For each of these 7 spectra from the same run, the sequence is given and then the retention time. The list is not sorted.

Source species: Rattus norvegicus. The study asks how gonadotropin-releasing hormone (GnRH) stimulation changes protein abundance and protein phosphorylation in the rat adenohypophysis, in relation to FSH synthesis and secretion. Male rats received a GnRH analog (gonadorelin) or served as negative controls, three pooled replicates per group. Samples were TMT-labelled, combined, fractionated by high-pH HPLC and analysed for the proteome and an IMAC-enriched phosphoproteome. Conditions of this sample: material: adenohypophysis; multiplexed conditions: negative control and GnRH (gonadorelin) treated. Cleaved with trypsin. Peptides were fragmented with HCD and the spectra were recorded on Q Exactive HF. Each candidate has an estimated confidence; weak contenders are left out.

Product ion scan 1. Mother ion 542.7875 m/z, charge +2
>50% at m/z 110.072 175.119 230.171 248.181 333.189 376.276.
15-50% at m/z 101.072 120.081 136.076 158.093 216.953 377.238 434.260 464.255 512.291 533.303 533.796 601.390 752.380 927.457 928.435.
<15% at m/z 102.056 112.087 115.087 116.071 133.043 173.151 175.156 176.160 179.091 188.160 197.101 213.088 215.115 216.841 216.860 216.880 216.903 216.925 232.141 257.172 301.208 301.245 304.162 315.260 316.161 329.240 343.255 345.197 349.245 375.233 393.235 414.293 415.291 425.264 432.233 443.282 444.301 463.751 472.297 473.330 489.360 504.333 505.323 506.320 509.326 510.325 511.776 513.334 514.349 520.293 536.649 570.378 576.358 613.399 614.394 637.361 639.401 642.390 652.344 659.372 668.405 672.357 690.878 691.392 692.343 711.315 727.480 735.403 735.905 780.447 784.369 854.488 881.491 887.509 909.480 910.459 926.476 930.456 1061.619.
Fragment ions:
112.087  imm. R-NH3
136.076  imm. Y
158.093  y1-NH3
175.119  y1
215.115  y2-NH3
230.171  tag ion
232.141  y2
316.161  y3-NH3
333.189  y3
393.235  b1
506.320  b2
637.361  b3
692.343  y6
752.380  b4
910.459  b6
Candidate peptides: {"[+229.1629]-YLMDTGR": "very high"}
Retention time: 27.0 min

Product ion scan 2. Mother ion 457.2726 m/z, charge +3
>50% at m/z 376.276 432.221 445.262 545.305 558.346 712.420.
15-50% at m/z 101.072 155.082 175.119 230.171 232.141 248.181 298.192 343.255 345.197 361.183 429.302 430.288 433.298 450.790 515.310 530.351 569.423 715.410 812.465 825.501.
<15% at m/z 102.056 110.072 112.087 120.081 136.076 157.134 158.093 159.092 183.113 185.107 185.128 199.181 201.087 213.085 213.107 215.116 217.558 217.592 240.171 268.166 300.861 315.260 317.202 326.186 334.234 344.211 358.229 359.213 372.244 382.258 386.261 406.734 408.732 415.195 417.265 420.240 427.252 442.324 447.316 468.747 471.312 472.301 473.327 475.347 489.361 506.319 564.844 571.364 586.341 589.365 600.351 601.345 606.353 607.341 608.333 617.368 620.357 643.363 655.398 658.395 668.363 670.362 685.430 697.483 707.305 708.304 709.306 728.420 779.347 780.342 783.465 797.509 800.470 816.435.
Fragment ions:
101.072  imm. Q
102.056  imm. E
112.087  imm. R-NH3
155.082  int PG
157.134  int IA-CO
158.093  y1-NH3
175.119  y1
185.128  int IA
201.087  int AE
215.116  y2-NH3
230.171  tag ion
232.141  y2
268.166  int LPG
317.202  b1
361.183  y3
406.734  y8 2+
415.195  y4-NH3
417.265  a2
427.252  b2-H2O
432.221  y4
445.262  b2
530.351  a3
545.305  y5
558.346  b3
655.398  b4
658.395  y6
712.420  b5
715.410  y7
797.509  a6
812.465  y8
825.501  b6
Candidate peptides: {"[+229.1629]-SQLPGIIAEGR": "very high"}
Retention time: 35.9 min

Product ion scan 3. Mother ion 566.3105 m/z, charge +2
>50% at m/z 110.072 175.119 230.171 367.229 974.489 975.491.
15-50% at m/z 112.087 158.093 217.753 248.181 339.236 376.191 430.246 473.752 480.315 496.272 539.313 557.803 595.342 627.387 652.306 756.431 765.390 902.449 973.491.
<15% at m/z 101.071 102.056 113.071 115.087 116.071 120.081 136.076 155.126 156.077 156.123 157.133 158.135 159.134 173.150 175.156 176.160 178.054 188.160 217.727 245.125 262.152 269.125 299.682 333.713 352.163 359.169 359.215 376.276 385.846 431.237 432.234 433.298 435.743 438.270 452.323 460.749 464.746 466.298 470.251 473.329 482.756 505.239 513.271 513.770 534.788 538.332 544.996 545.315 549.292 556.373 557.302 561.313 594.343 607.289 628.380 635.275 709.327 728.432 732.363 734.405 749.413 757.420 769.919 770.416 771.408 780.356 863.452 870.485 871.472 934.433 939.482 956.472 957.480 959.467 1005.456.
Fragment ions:
102.056  imm. E
110.072  imm. H
112.087  imm. R-NH3
120.081  imm. F
158.093  y1-NH3
175.119  y1
230.171  tag ion
245.125  y2-NH3
262.152  y2
339.236  a1
359.169  y3-NH3
367.229  b1
376.191  y3
435.743  b5 2+
452.323  a2
470.251  b6-H2O 2+
480.315  b2
505.239  y4
557.302  prec-H2O 2+
557.803  prec-NH3 2+
627.387  b3
635.275  y5-NH3
652.306  y5
728.432  a4
756.431  b4
765.390  y6
939.482  b6-H2O
Candidate peptides: {"[+229.1629]-HLFENSR": "very high"}
Retention time: 17.5 min

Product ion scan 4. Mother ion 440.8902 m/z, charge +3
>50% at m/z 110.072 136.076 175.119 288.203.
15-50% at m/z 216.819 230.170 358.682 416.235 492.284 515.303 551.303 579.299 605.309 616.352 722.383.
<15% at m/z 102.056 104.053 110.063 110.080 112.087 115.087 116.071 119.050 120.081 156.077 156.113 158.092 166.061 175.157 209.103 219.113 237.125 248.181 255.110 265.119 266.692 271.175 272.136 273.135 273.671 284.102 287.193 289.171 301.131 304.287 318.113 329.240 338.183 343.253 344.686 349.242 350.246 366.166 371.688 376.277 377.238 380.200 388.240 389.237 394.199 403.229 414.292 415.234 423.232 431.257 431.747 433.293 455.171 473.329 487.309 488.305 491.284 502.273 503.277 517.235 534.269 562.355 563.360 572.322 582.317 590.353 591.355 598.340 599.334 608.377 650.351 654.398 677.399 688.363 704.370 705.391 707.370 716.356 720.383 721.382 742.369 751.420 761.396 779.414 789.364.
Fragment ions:
102.056  imm. E
104.053  imm. M
110.072  imm. H
112.087  imm. R-NH3
136.076  imm. Y
158.092  y1-NH3
175.119  y1
209.103  int HA
230.170  tag ion
271.175  y2-NH3
273.135  int YH-CO
287.193  b1
288.203  y2
301.131  int YH
318.113  int AMD
358.682  b4 2+
371.688  y6 2+
388.240  a2
394.199  b5 2+
403.229  y3
416.235  b2
455.171  int HAMD
517.235  b7 2+
534.269  y4
551.303  a3
579.299  b3
605.309  y5
688.363  a4
716.356  b4
742.369  y6
Candidate peptides: {"[+229.1629]-GEYHAMDIR": "very high"}
Retention time: 20.1 min

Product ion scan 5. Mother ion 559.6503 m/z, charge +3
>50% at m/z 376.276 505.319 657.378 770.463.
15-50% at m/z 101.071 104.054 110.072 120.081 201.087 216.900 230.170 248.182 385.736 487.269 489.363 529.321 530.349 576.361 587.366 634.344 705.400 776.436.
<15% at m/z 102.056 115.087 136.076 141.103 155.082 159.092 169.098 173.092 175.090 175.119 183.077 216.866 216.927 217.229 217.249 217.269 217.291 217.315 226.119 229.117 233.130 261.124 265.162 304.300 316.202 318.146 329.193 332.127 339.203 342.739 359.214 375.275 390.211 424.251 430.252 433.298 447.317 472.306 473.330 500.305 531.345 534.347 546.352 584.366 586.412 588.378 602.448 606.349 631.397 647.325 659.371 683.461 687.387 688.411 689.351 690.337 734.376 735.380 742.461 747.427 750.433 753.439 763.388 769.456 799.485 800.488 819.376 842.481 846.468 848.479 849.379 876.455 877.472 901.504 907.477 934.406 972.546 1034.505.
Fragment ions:
101.071  imm. Q
102.056  imm. E
104.054  imm. M
173.092  int AE-CO
183.077  int AE-H2O
201.087  int AE
230.170  tag ion
332.127  int MAE
359.214  b1
376.276  y1
430.252  b2
505.319  y2
529.321  b3
576.361  y3
657.378  b4
687.387  y4-H2O
705.400  y4
753.439  b5-NH3
770.463  b5
776.436  y5
901.504  b6
907.477  y6
972.546  b7
Candidate peptides: {"[+229.1629]-EAVQLMAEAEK[+229.1629]": "very high"}
Retention time: 41.9 min

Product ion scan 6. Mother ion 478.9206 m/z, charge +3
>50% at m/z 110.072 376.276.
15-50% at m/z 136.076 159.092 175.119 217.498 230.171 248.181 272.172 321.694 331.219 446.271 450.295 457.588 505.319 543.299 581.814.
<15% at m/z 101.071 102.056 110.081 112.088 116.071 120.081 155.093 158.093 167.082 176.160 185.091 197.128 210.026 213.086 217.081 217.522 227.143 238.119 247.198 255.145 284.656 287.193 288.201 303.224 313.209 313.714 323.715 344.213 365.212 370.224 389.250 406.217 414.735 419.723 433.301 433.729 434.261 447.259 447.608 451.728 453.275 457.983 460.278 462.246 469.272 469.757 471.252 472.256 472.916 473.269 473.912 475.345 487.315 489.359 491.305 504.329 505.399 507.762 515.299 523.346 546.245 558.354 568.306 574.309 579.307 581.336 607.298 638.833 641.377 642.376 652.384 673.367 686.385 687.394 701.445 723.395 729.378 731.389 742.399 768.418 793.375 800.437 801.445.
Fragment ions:
102.056  imm. E
110.072  imm. H
159.092  imm. W
230.171  tag ion
303.224  a1
321.694  y3 2+
331.219  b1
376.276  y1
406.217  y4-NH3 2+
414.735  y4 2+
457.588  prec-CH4SO 3+
472.916  prec-H2O 3+
505.319  y2
543.299  b3-CH4SO
579.307  a3
607.298  b3
642.376  y3
729.378  b4-CH4SO
793.375  b4
Candidate peptides: {"[+229.1629]-TM[+15.9949]EWHEK[+229.1629]": "very high"}
Retention time: 18.3 min

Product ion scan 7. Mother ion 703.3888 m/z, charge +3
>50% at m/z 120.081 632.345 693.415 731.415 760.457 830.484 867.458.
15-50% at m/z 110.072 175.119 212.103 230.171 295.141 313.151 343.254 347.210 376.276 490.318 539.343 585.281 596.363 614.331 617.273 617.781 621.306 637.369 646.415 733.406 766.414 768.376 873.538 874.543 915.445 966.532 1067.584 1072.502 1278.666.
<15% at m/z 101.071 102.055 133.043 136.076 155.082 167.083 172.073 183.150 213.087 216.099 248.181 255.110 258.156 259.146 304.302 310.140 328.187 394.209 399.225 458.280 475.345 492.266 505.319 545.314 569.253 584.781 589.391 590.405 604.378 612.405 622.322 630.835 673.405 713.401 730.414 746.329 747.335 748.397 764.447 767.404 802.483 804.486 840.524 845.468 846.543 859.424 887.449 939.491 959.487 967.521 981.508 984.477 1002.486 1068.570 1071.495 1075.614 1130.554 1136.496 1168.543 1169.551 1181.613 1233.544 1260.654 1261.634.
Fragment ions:
102.055  imm. E
120.081  imm. F
175.119  y1
230.171  tag ion
258.156  y2-H2O
295.141  int PNT-H2O
313.151  int PNT
343.254  b1
458.280  b2
545.314  b3
614.331  b4-H2O
630.835  y11-H2O 2+
632.345  b4
637.369  y5
713.401  b5-H2O
731.415  b5
748.397  y6-H2O
766.414  y6
802.483  a6
830.484  b6
867.458  y7
966.532  y8
1067.584  y9
1181.613  y10
1260.654  y11-H2O
1261.634  y11-NH3
1278.666  y11
Candidate peptides: {"[+229.1629]-LDSSVVPNTVTEFTITR": "very high"}
Further peaks fit a co-eluting peptide: [+229.1629]-LFVGNLPPDITEEEM[+15.9949]R [z=3] - b3 589.391, b4 646.415, b5 760.457, b6 873.538
Retention time: 48.0 min